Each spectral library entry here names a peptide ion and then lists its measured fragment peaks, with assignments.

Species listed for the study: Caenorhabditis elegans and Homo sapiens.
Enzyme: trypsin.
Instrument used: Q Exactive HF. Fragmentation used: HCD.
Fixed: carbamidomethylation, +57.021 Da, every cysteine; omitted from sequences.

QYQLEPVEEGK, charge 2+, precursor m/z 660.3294
101.07 / 609 (a1)
102.06 / 123 (imm. E)
110.07 / 57
129.07 / 60
129.10 / 246 (y1-H2O)
130.09 / 116 (y1-NH3)
136.08 / 194 (imm. Y)
147.11 / 231 (y1)
169.13 / 125 (internal-PV-CO)
175.12 / 89
183.15 / 82
186.12 / 97 (y2-H2O)
197.13 / 183 (internal-PV)
201.12 / 49 (internal-VE-CO)
202.09 / 48
204.13 / 377 (y2)
211.14 / 50
214.15 / 49 (internal-QL-CO)
225.12 / 64 (internal-LE-H2O)
229.12 / 60 (internal-VE)
242.15 / 65 (internal-QL)
243.13 / 50 (internal-LE)
246.12 / 287
247.11 / 598
261.16 / 58
264.13 / 433 (a2)
274.12 / 255 (b2-H2O)
275.10 / 283 (b2-NH3)
287.13 / 85
292.13 / 259 (b2)
302.72 / 49
304.13 / 59
315.17 / 230 (y3-H2O)
326.17 / 191 (internal-EPV)
329.67 / 56 (y6++)
333.18 / 233 (y3)
345.21 / 123
357.25 / 75
375.17 / 64
400.16 / 52
402.18 / 209 (b3-H2O)
403.16 / 887 (b3-NH3)
420.19 / 155 (b3)
437.20 / 48
444.21 / 199 (y4-H2O)
455.21 / 201 (internal-EPVE)
462.22 / 246 (y4)
471.23 / 64
505.76 / 60 (y9-H2O++)
512.23 / 73
515.26 / 76 (b4-H2O)
516.25 / 73 (b4-NH3)
561.28 / 76 (y5)
640.33 / 67 (y6-H2O)
644.31 / 211 (b5-H2O)
651.32 / 195 (p-H2O++)
658.34 / 999 (y6)
679.82 / 49
769.38 / 183 (y7-H2O)
787.38 / 195 (y7)
900.47 / 182 (y8)
969.46 / 57 (b8-H2O)
1011.50 / 141 (y9-NH3)
1028.53 / 69 (y9)
ID confidence: near certain, 99%

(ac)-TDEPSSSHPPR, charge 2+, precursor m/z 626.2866
87.06 / 99
88.04 / 123 (imm. D)
100.08 / 72
101.07 / 116
102.06 / 359 (imm. E)
110.07 / 357 (imm. H)
116.07 / 82 (a1)
118.09 / 64
126.06 / 140
128.07 / 105
128.08 / 58
129.07 / 70
129.10 / 381
130.09 / 199
131.08 / 92
131.12 / 133
136.08 / 142
141.10 / 81
144.07 / 70 (b1)
147.11 / 374
157.10 / 76 (internal-PS-CO)
158.09 / 65 (y1-NH3)
159.08 / 128
169.10 / 91
173.09 / 75
175.12 / 331 (y1)
185.09 / 102 (internal-PS)
197.13 / 92
199.07 / 68
201.12 / 59
210.05 / 57
212.10 / 60
216.10 / 59
217.08 / 135 (internal-DE-CO)
218.15 / 58
225.12 / 89
226.16 / 57
234.14 / 74
240.14 / 61
241.08 / 691 (b2-H2O)
242.15 / 184
244.09 / 97
244.17 / 282
245.08 / 503 (internal-DE)
254.12 / 75
259.09 / 107 (b2)
272.17 / 164 (y2)
284.13 / 85
341.15 / 76
352.20 / 113 (y3-NH3)
369.22 / 884 (y3)
388.13 / 161 (b3)
423.71 / 59 (y8-H2O++)
432.72 / 759 (y8++)
484.25 / 61
488.23 / 251 (y9-H2O++)
496.22 / 71 (internal-PSSSH)
506.29 / 113 (y4)
590.28 / 102
593.32 / 117 (y5)
608.30 / 61
680.35 / 118 (y6)
767.38 / 213 (y7)
864.43 / 999 (y8)
ID confidence: near certain, 99%